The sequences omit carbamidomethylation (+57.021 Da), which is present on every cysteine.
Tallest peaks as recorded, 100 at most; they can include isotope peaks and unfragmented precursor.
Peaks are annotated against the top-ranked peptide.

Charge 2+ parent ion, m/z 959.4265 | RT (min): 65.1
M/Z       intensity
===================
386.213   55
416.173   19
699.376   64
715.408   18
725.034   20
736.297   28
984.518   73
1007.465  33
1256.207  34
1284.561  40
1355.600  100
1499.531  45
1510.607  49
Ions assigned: 386.213 = y4, 1007.465 = y10, 1284.561 = y12, 1355.600 = y13, 416.173 = b4
Candidate: TAENFANYTGDQGYPGGR - 90%
Elemental formula: C82H116N24O30 | Precursor error: +5.0 ppm | Observed mass: 1916.838 Da

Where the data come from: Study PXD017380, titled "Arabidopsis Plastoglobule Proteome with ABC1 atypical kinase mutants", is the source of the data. In terms of species, the sample is from Arabidopsis thaliana. Protease for the digest: trypsin. Run on Q Exactive.